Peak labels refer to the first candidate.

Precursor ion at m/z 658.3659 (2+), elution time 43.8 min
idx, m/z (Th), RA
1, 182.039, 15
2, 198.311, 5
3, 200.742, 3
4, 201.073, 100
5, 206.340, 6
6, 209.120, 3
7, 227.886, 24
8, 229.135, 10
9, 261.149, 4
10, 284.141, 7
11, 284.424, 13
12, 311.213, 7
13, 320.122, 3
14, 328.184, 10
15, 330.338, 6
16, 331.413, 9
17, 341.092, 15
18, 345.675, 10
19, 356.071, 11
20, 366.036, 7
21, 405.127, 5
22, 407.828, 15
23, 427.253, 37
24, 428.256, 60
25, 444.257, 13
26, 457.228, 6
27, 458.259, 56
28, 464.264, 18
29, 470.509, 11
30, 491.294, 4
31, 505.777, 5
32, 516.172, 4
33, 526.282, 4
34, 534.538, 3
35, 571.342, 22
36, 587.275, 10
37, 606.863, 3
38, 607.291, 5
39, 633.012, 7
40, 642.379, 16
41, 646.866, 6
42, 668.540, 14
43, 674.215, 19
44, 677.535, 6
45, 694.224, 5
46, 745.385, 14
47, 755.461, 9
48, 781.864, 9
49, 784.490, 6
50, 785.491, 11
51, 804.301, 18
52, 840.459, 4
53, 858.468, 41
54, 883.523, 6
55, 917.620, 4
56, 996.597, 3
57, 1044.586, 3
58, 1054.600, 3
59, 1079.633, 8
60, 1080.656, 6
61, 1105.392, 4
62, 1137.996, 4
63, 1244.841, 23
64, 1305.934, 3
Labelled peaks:
- y(4), 458.259
- y(5), 571.342
- y(6), 642.379
- y(7), 755.461
- y(8), 883.523
- y(9), 996.597
- b(3), 320.122
- b(7), 745.385
- b(8), 858.468
- b(8)-H2O, 840.459
Top candidate: GFDLQLALPVDK
Posterior probability: 99%
Modified residues: none
Formula: C61H98N14O18
Error: -0.8 ppm
Intensity explained: 22%
Bonds covered: 6 of 11
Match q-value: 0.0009

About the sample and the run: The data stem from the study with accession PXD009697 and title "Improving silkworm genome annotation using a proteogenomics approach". Organism(s): Bombyx mori. Digestion was done with trypsin. Note that the instrument was LTQ Orbitrap.